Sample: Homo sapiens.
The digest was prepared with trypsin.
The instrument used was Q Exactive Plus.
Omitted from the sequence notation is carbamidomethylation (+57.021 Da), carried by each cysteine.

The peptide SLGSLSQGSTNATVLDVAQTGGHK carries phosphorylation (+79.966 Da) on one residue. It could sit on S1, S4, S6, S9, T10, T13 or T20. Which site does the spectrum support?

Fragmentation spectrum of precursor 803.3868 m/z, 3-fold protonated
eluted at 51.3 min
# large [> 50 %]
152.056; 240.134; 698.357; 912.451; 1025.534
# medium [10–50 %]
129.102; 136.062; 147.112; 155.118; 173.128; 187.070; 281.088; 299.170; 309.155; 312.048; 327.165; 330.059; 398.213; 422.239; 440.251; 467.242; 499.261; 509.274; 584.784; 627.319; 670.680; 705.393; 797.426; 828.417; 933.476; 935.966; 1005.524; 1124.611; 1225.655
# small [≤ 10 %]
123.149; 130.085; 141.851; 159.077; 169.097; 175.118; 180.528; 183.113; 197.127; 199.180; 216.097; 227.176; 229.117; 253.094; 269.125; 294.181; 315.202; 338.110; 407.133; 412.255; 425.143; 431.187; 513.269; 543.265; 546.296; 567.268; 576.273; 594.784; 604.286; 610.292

b2 at 281.088 and b3 at 338.110 can be matched with the modification on S1, but not with it on S4. Localization to S1 is in line with b2 at 281.088, b3 at 338.110 and y19++ at 935.966; localization to S6 is not. The observation of b2 at 281.088, y17++ at 828.417 and y19++ at 935.966 is consistent with S1 and inconsistent with S9. With the modification at S1, the peptide reads S(ph)LGSLSQGSTNATVLDVAQTGGHK.

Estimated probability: 99%
Marked peaks: 1025.534: y10, 912.451: y9, 698.357: y7, 240.134: b3-H3PO4, 797.426: y8, 1124.611: y11, 1225.655: y12, 327.165: b4-H3PO4, 499.261: y5, 935.966: y19++, 828.417: y17++, 398.213: y4, 440.251: b5-H3PO4, 627.319: y6, 129.102: y1-H2O, 299.170: internal VAQ, 281.088: b2, 147.112: y1, 216.097: internal SQ, 183.113: b2-H3PO4, 610.292: y6-NH3, 338.110: b3, 425.143: b4, 513.269: y10++, 159.077: internal TG, 253.094: a2, 407.133: b4-H2O, 130.085: y1-NH3, 229.117: internal LD